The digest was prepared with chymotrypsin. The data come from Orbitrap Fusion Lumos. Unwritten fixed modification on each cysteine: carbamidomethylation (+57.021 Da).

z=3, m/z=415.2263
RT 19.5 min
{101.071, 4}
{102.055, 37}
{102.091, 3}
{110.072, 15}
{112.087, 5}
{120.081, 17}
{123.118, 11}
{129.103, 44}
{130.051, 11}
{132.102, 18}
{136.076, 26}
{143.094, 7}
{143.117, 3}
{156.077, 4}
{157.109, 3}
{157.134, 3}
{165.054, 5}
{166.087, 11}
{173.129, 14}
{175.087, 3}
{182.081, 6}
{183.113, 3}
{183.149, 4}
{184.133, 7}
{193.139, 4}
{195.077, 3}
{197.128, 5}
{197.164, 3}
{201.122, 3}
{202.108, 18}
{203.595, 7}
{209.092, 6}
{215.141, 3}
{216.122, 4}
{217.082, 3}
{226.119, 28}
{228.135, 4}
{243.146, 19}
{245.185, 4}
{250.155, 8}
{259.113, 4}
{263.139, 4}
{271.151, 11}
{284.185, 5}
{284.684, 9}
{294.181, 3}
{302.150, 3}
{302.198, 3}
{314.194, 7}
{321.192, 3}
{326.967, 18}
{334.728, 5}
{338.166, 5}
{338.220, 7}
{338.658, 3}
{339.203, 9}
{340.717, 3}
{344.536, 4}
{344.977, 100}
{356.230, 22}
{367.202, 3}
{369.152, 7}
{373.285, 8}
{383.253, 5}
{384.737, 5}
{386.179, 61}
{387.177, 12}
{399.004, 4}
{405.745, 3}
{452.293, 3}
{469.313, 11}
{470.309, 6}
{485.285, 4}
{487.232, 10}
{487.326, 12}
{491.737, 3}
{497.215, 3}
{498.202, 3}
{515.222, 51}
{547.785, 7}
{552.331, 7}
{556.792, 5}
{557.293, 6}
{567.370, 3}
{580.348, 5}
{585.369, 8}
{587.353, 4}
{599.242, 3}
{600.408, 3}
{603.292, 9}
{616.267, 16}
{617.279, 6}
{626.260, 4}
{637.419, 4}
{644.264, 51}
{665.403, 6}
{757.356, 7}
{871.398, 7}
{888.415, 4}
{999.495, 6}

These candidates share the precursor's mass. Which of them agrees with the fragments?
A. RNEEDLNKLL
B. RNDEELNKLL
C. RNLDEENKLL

B fits best. The b and y ions that match come to 11 for A, 13 for B and 9 for C.

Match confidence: near certain, 99%
Peaks accounted for:
* 102.055 = imm(E)
* 112.087 = imm(R-NH3)
* 132.102 = y_1
* 245.185 = y_2
* 271.151 = b_2
* 356.230 = y_6-H2O++
* 369.152 = b_3-NH3
* 373.285 = y_3
* 386.179 = b_3
* 469.313 = y_4-H2O
* 487.326 = y_4
* 491.737 = b_8-NH3++
* 497.215 = b_4-H2O
* 498.202 = b_4-NH3
* 515.222 = b_4
* 547.785 = b_9-H2O++
* 556.792 = b_9++
* 557.293 = b_9++ isotope
* 600.408 = y_5
* 616.267 = a_5
* 626.260 = b_5-H2O
* 644.264 = b_5
* 757.356 = b_6
* 871.398 = b_7
* 999.495 = b_8